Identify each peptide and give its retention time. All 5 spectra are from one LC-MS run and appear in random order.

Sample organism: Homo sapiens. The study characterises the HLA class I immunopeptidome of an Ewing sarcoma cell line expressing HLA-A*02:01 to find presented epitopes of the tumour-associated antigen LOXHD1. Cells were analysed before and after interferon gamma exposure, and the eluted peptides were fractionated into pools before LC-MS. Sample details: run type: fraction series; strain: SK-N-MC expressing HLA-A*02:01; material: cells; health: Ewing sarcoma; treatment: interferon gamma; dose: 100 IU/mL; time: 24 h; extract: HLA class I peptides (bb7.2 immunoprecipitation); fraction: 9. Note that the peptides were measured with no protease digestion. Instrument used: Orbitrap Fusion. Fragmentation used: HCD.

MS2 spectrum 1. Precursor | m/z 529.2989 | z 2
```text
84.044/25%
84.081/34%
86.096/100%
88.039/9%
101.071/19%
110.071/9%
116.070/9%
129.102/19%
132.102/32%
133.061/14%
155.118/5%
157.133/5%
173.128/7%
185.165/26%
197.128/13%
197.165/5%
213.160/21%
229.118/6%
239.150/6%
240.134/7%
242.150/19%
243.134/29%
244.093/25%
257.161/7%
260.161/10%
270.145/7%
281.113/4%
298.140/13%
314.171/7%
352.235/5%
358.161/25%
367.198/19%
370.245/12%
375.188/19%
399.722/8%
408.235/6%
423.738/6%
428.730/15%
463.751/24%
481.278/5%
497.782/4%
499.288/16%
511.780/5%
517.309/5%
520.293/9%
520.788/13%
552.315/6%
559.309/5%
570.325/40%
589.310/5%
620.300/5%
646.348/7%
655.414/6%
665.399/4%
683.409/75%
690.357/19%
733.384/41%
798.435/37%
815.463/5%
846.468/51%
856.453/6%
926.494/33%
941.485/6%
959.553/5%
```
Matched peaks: {"immonium E-H2O": 84.044, "immonium K-NH3": 84.081, "immonium L/I": 86.096, "immonium D": 88.039, "immonium Q": 101.071, "y(1)": 132.102, "int ID": 229.118, "b(2)-H2O": 239.150, "b(2)-NH3": 240.134, "y(2)-H2O": 242.150, "y(2)-NH3": 243.134, "int DQ": 244.093, "b(2)": 257.161, "y(2)": 260.161, "int LEA": 314.171, "b(3)-H2O": 352.235, "y(3)-NH3": 358.161, "b(3)": 370.245, "y(3)": 375.188, "b(7)²⁺": 399.722, "b(8)²⁺": 463.751, "b(4)-H2O": 481.278, "b(4)": 499.288, "p-H2O²⁺": 520.293, "p-NH3²⁺": 520.788, "b(5)-H2O": 552.315, "y(5)": 559.309, "b(5)": 570.325, "a(6)": 655.414, "b(6)-H2O": 665.399, "b(6)": 683.409, "b(7)": 798.435, "b(8)": 926.494}
Proposed sequence: KQLEAIDQL
Certainty: near certain, 99%
Retention time: 53.6 min

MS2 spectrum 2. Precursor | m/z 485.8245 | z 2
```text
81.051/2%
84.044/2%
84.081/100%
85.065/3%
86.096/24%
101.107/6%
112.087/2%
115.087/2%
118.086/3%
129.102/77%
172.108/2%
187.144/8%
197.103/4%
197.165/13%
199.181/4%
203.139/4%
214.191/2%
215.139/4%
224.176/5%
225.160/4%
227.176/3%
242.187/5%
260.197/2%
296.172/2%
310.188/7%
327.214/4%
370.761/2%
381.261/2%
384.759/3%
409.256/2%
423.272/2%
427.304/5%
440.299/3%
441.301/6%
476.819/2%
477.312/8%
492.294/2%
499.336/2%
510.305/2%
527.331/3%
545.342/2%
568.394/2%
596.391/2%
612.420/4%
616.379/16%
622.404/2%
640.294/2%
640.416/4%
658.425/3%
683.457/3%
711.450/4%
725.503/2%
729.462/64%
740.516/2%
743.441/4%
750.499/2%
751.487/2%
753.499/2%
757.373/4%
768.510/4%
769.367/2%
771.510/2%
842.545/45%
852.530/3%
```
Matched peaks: {"immonium K-NH3": 84.081, "immonium L/I": 86.096, "a(1)": 101.107, "immonium R-NH3": 112.087, "int TI-CO": 187.144, "int LL-CO": 199.181, "y(2)": 203.139, "a(2)": 214.191, "int TI": 215.139, "b(2)-H2O": 224.176, "b(2)-NH3": 225.160, "int LL": 227.176, "b(2)": 242.187, "int LGR": 327.214, "b(7)²⁺": 384.759, "int LLGR": 440.299, "b(8)²⁺": 441.301, "p-H2O²⁺": 476.819, "p-NH3²⁺": 477.312, "b(5)": 568.394, "y(6)": 616.379, "y(7)-H2O": 711.450, "y(7)": 729.462, "a(7)": 740.516, "b(7)-H2O": 750.499, "b(7)-NH3": 751.487, "b(7)": 768.510, "y(8)": 842.545}
Proposed sequence: KLLGRVTIA
Certainty: very likely, 95%
Retention time: 47.4 min

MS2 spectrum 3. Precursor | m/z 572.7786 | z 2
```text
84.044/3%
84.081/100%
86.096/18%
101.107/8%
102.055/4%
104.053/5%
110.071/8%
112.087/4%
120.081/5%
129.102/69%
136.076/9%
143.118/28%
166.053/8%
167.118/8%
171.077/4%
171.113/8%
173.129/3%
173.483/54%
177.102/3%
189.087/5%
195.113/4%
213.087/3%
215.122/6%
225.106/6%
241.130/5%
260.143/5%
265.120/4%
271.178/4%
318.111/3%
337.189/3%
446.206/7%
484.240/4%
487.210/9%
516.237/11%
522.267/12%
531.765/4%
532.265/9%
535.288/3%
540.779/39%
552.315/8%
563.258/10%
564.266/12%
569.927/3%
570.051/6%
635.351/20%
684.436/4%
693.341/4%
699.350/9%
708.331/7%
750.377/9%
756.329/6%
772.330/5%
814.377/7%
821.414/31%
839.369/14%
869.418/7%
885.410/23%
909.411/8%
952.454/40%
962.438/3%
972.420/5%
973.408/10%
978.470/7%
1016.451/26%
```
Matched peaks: {"immonium K-NH3": 84.081, "immonium L/I": 86.096, "a(1)": 101.107, "immonium M": 104.053, "immonium R-NH3": 112.087, "immonium Y": 136.076, "b(2)": 260.143, "y(2)-NH3": 271.178, "b(4)": 446.206, "y(4)-NH3": 535.288, "p-CH4SO²⁺": 540.779, "y(4)": 552.315, "p-NH3²⁺": 564.266, "y(5)-CH4SO": 635.351, "y(5)": 699.350, "y(6)-CH4SO": 750.377, "y(6)": 814.377, "y(7)-CH4SO": 821.414, "y(7)": 885.410, "y(8)-CH4SO": 952.454, "y(8)": 1016.451}
Proposed sequence: KMADM[+15.9949]YTRL
Certainty: near certain, 99%
Retention time: 36.8 min

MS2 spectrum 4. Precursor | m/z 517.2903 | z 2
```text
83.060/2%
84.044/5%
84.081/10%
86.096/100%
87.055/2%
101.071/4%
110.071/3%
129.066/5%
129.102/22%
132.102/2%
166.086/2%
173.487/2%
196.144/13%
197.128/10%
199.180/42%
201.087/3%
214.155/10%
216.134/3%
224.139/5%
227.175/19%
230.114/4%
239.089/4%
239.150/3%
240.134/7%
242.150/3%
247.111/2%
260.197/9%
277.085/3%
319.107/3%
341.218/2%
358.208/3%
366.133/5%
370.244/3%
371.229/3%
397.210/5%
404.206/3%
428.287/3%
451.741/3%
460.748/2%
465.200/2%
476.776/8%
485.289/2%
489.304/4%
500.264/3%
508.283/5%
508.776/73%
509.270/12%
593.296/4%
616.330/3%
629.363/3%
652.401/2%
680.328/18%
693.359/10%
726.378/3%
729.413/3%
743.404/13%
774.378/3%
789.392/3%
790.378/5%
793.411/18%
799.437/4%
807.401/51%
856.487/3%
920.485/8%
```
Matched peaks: {"immonium Q-NH3": 84.044, "immonium K-NH3": 84.081, "immonium L/I": 86.096, "immonium N": 87.055, "immonium Q": 101.071, "y(1)": 132.102, "a(2)": 199.180, "b(2)": 227.175, "int TQ": 230.114, "y(2)": 260.197, "int NGM[+15.9949]": 319.107, "b(3)": 341.218, "int TQK": 358.208, "y(3)-H2O": 370.244, "y(3)-NH3": 371.229, "y(7)²⁺": 404.206, "b(8)²⁺": 451.741, "y(8)²⁺": 460.748, "p-CH4SO²⁺": 485.289, "y(4)": 489.304, "p-H2O²⁺": 508.283, "p-NH3²⁺": 508.776, "y(6)-CH4SO": 629.363, "y(6)": 693.359, "y(7)-CH4SO": 743.404, "b(7)": 774.378, "y(7)-H2O": 789.392, "y(7)-NH3": 790.378, "y(7)": 807.401, "y(8)-CH4SO": 856.487, "y(8)": 920.485}
Proposed sequence: LLNGM[+15.9949]TQKL
Certainty: near certain, 99%
Retention time: 38.8 min

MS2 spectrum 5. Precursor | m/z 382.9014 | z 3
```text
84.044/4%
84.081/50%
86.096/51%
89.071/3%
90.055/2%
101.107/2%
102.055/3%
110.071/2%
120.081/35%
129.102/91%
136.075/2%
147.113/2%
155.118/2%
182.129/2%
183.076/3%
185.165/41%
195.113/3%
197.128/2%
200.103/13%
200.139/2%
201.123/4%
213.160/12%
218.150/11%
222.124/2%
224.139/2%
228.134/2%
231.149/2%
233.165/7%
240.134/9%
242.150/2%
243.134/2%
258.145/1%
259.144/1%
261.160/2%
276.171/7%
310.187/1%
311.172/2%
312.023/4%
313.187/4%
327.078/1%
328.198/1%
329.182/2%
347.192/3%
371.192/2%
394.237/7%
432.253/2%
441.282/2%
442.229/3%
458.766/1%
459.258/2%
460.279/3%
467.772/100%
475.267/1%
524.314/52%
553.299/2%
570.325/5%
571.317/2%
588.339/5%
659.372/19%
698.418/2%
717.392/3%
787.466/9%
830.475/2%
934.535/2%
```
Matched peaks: {"immonium E-H2O": 84.044, "immonium K-NH3": 84.081, "immonium L/I": 86.096, "y(1)": 90.055, "immonium K": 101.107, "immonium E": 102.055, "immonium F": 120.081, "a(2)": 185.165, "int AQ": 200.103, "y(2)-H2O": 200.139, "y(2)-NH3": 201.123, "b(2)": 213.160, "y(2)": 218.150, "int LF-CO": 233.165, "int EK-H2O": 240.134, "int QL": 242.150, "int LE": 243.134, "int EK": 258.145, "int LF": 261.160, "int FK": 276.171, "int AQL": 313.187, "int KAQ": 328.198, "y(3)-H2O": 329.182, "y(3)": 347.192, "int QLE": 371.192, "y(7)²⁺": 394.237, "int KAQL": 441.282, "int AQLE": 442.229, "y(8)-H2O²⁺": 458.766, "y(8)-NH3²⁺": 459.258, "y(4)": 460.279, "y(8)²⁺": 467.772, "int FKAQ": 475.267, "y(9)²⁺": 524.314, "y(5)-H2O": 570.325, "y(5)": 588.339, "y(6)": 659.372, "y(7)": 787.466, "y(8)": 934.535}
Proposed sequence: VLFKAQLEKA
Certainty: near certain, 99%
Retention time: 45.1 min